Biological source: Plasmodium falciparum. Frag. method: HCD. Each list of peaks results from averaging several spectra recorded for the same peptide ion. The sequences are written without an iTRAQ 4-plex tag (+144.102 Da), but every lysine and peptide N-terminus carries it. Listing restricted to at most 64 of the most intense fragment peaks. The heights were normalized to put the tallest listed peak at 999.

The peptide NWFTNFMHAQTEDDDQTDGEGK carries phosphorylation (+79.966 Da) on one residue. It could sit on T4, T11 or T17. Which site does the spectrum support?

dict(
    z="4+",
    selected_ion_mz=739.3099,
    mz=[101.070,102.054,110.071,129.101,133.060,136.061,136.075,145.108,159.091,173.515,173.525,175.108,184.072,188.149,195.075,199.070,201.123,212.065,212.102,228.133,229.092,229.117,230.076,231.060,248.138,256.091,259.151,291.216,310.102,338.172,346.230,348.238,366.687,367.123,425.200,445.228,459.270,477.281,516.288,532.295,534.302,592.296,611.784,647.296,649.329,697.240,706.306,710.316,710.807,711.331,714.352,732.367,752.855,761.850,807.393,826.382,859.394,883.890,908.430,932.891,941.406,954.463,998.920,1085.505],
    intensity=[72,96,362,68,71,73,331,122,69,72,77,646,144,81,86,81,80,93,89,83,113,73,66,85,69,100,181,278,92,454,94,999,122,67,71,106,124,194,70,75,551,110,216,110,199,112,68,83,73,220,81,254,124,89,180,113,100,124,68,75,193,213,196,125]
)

NWFTNFMHAQTEDDDQT(+79.97)DGEGK, with T17 as the site. T17 fits b13^2+ at 883.890, b14^2+ at 941.406 and b15^2+ at 998.920; the alternative, T11, fails to. Evidence: b8^2+ at 611.784, b10^2+ at 711.331 and b6 at 954.463. Fits T17. Does not fit T4.

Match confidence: almost certain
What each peak is:
- 291.216: y1
- 348.238: y2
- 477.281: y3
- 534.302: y4
- 649.329: y5
- 259.151: b1
- 445.228: b2
- 592.296: b3
- 807.393: b5
- 954.463: b6
- 1085.505: b7
- 611.784: b8^2+
- 647.296: b9^2+
- 711.331: b10^2+
- 761.850: b11^2+
- 826.382: b12^2+
- 883.890: b13^2+
- 941.406: b14^2+
- 998.920: b15^2+
- 459.270: y3-18
- 516.288: y4-18
- 732.367: y6-98
- 366.687: y6-98^2+
- 752.855: b11-18^2+
- 932.891: b14-17^2+
- 231.060: DD internal
- 101.070: immonium Q
- 102.054: immonium E
- 110.071: immonium H
- 159.091: immonium W
- 145.108: tag ion